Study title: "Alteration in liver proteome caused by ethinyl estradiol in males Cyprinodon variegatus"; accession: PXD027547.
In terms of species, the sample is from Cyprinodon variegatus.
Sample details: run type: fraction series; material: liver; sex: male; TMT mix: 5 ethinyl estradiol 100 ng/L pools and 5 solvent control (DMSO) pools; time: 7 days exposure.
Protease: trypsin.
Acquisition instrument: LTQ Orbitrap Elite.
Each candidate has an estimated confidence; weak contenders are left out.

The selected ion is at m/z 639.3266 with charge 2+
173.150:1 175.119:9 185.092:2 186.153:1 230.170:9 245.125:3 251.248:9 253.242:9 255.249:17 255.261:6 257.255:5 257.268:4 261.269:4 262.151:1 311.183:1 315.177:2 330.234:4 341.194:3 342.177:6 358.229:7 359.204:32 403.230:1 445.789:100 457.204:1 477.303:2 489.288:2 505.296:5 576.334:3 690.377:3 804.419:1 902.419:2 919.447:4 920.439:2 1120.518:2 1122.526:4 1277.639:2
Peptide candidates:
- (+229.16)-QFANNDPSR, 0.99
PTMs: a TMT 6/10/11-plex tag on the N-terminus; Chemical formula: C51[13C]4H85N16[15N]O18; Precursor error: +1.8 ppm; Backbone bonds with an ion: 8 of 8; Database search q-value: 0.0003; Observed mass: 1276.639 Da; Stretches of unproven order: none
Peak assignments: 175.12: y1; 230.17: whole tag; 245.13: y2-NH3; 262.15: y2; 330.23: a1; 341.19: y3-H2O; 342.18: y3-NH3; 358.23: b1; 359.20: y3; 457.20: y4-NH3; 477.30: a2; 505.30: b2; 576.33: b3; 690.38: b4; 804.42: b5; 902.42: b6-NH3; 919.45: b6; 1277.64: prec